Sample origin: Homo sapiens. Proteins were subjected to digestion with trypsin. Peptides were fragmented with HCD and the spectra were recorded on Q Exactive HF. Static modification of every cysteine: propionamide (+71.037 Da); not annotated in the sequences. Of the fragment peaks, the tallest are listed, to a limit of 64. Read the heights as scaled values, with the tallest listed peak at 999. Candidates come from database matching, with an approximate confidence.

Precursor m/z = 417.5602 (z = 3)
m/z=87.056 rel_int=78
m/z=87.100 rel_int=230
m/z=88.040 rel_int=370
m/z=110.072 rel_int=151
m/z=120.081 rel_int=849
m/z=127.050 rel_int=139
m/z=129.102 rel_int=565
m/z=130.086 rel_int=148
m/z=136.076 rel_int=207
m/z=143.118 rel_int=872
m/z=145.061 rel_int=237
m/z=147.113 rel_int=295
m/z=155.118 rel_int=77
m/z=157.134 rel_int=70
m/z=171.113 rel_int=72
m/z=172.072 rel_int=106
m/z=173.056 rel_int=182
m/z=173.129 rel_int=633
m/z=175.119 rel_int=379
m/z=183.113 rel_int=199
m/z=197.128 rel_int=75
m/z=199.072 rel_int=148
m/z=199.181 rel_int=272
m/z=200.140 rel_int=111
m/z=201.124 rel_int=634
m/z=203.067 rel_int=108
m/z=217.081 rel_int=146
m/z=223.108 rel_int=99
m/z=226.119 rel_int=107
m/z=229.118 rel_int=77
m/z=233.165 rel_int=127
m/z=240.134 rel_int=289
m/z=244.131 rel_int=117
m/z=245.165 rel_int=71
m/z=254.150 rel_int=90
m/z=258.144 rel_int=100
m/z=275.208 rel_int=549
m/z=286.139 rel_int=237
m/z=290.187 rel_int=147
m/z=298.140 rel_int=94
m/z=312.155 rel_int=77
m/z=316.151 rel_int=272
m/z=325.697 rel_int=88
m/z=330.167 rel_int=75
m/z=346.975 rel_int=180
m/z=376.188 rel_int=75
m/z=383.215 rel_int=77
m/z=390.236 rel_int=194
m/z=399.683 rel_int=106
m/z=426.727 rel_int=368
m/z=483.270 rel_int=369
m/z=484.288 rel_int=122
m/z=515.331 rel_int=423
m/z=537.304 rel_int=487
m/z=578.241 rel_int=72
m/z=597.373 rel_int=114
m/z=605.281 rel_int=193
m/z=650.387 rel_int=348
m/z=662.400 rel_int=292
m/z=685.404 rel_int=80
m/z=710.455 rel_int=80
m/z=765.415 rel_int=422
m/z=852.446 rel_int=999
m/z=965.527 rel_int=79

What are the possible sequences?
DGIISDIFDKK
Match probability: 99%
Alternatives: none in contention

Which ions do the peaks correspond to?
m/z 88.040: a1
m/z 120.081: imm(F)
m/z 129.102: y1-H2O
m/z 130.086: y1-NH3
m/z 143.118: int GI-CO
m/z 145.061: a2
m/z 147.113: y1
m/z 171.113: int GI
m/z 173.056: b2
m/z 173.129: int IS-CO
m/z 183.113: int IS-H2O
m/z 201.124: int IS
m/z 203.067: int SD
m/z 229.118: int DI
m/z 244.131: int DK
m/z 258.144: a3
m/z 275.208: y2
m/z 286.139: b3
m/z 298.140: int ISD-H2O
m/z 316.151: int ISD
m/z 325.697: y5 2+
m/z 376.188: int DIF
m/z 383.215: y6 2+
m/z 390.236: y3
m/z 426.727: y7 2+
m/z 483.270: y8 2+
m/z 537.304: y4
m/z 650.387: y5
m/z 765.415: y6
m/z 852.446: y7
m/z 965.527: y8

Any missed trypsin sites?
The sequence shows 1: after K10.

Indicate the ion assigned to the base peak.
That peak, m/z 852.446, is y7: the last 7 residues (SDIFDKK), charge 1+.